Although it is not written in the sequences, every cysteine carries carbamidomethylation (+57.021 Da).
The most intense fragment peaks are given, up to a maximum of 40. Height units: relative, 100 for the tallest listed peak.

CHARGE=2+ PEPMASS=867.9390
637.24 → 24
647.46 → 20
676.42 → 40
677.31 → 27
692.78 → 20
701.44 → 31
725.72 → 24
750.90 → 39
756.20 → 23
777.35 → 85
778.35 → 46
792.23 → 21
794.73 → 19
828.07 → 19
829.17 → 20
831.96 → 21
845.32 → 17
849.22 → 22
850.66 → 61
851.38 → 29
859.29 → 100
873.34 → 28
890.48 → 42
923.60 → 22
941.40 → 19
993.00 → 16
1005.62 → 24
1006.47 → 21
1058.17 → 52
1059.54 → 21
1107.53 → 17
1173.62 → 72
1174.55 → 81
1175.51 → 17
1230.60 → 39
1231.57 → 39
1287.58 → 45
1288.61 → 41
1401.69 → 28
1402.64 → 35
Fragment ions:
- 676.42: y6+
- 777.35: y7+
- 890.48: y8+
- 1173.62: y10+
- 1230.60: y11+
- 1287.58: y12+
- 1401.69: y13+
- 701.44: y13++
- 750.90: y14++
- 845.32: b8+
- 1059.54: b10+
- 941.40: b9-NH3+
- 859.29: precursor-H2O++
- 778.35: y7+ isotope
- 1288.61: y12+ isotope
Ranked matches: {"FSVNGGPWLTGEETLK": 0.99}
Chemical formula: C79H119N19O25 | Theoretical neutral mass: 1733.8625 Da | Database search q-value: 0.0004 | From protein: Pathogen-related protein (KP509_34G072100, A0A8T2QMU5) | Protein positions: 118-133 | Organism: Ceratopteris richardii | Neutral mass: 1733.863 Da | Stretches of unproven order: F1-S2, P7-W8, G11-K16

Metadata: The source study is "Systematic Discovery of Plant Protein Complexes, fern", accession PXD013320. Source species: Ceratopteris richardii. Conditions of this sample: run type: fraction series; material: frond extract; extract: native extract, size exclusion chromatography. Protease used: trypsin. Spectra were acquired on Orbitrap Fusion. Expect fragment mass errors of up to 0.5 m/z.